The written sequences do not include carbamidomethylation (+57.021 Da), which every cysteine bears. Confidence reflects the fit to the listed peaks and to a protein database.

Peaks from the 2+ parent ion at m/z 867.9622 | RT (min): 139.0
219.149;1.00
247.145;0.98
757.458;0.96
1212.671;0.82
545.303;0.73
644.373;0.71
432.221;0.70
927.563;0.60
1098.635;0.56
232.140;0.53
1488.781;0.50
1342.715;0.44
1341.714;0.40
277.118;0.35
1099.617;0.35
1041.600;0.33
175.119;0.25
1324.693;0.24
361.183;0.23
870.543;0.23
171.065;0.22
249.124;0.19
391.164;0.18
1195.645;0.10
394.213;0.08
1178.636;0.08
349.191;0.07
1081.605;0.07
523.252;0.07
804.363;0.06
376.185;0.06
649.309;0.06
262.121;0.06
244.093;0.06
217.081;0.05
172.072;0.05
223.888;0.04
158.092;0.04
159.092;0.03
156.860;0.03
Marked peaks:
- 219.15: a2
- 247.15: b2
- 757.46: y7
- 1212.67: y12
- 545.30: y5
- 644.37: y6
- 432.22: y4
- 927.56: y9
- 1098.64: y11
- 232.14: y2
- 1488.78: y14
- 1342.72: y13 isotope
- 1341.71: y13
- 277.12: int FE
- 1041.60: y10
- 175.12: y1
- 1324.69: y13-17
- 361.18: y3
- 870.54: y8
- 249.12: int FE-28
- 391.16: int FEN
- 1195.65: y12-17
- 394.21: b3
- 1081.61: y11-17
- 523.25: b4
- 376.19: int VFE
- 244.09: int EN
- 172.07: int NG
- 158.09: y1-17
Plausible peptides: {"FVFENGNGIIVLAEGR": "99%"}
Calculated mass: 1733.9101 Da
Precursor mass error: -0.1 ppm
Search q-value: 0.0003
From protein: Adenosylhomocysteinase (AHC3, B8C553)
Location: 374-389

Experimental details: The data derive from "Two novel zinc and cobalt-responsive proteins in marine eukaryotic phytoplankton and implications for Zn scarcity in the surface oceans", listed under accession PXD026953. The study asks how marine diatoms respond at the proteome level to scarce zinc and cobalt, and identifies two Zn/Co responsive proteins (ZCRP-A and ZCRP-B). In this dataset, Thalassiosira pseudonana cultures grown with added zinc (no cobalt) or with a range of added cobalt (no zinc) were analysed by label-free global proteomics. Sample details: organism: Thalassiosira pseudonana; strain: CCMP1335; material: whole cells; treatment: cobalt added (no zinc); time: log phase; medium: EDTA-buffered trace metal seawater medium. The digestion used trypsin. Mass spectrometer: Q Exactive.